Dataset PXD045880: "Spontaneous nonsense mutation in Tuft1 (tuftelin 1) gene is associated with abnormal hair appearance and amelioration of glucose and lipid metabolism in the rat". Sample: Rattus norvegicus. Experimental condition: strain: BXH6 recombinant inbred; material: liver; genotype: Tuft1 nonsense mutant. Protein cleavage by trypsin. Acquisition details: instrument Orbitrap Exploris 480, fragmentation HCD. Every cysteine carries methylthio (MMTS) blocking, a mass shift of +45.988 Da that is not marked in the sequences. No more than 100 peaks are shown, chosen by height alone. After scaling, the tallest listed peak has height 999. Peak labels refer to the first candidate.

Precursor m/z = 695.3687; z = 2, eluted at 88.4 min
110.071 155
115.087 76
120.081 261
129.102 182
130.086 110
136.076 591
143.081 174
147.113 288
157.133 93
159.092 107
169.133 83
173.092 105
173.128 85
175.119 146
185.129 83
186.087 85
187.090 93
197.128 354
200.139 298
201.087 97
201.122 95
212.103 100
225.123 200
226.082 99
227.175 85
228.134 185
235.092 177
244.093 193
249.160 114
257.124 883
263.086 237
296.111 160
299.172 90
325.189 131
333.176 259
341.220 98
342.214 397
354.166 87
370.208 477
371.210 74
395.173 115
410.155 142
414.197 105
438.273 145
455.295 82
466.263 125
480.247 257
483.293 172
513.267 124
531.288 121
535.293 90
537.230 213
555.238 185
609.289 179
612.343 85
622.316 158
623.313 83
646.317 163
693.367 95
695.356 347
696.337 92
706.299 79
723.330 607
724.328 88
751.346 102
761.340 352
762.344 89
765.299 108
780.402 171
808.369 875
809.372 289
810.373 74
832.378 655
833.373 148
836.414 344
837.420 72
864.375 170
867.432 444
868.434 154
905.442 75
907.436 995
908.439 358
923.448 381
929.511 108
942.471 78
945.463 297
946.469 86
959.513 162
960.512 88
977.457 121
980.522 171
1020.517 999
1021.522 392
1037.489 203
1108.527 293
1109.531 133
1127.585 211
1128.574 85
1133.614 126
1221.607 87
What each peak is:
y9	1020.517
y8	907.436
b3	257.124
y7	808.369
b4	370.208
a4	342.214
y9 13C	1021.522
y8 13C	908.439
y7 13C	809.372
y1	147.113
y1-H2O	129.102
b2	143.081
b5	483.293
y2	296.111
y10	1133.614
b5-NH3	466.263
y3	395.173
y1-NH3	130.086
internal GENL	414.197
y6	751.346
internal NIL	341.220
internal ANI	299.172
a5	455.295
a2	115.087
b4 13C	371.210
y7 13C2	810.373
Likeliest peptide: AANILVGENLVCK [99%]
Monoisotopic mass: 1388.7156 Da | Cleavages seen: 9 of 12 | Neutral mass: 1388.723 Da | Order not fixed by the main ion series: E8-L10